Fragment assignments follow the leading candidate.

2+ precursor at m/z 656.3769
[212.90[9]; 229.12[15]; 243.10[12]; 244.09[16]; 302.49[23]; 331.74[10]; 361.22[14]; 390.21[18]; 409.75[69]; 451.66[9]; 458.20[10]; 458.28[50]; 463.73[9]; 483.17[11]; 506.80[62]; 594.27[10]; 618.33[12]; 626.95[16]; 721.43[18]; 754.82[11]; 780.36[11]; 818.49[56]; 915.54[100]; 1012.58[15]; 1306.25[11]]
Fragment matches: [(721.43, "y7"), (361.22, "y7^2"), (818.49, "y8 +P"), (409.75, "y8^2"), (915.54, "y9 +P"), (458.28, "y9^2"), (506.80, "y10^2 +P"), (229.12, "b2 +LD")]
Top hit: LDAPPPPAAPLPR
ID confidence: good, 90%
Modified residues: none
Formula: C61H98N16O16
Calculated monoisotopic mass: 1310.7347 Da
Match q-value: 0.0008
Protein: Sortilin (SORT1, Q99523)
Protein positions: 37-49
Species: Homo sapiens
Precursor neutral mass: 1310.739 Da

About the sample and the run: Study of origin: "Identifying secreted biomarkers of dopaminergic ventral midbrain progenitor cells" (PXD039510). Taxonomy: Homo sapiens. Sample conditions: method: label-free LC-MS/MS, Q Exactive HF-X. Proteins were cut into peptides with trypsin. Fragmentation by HCD.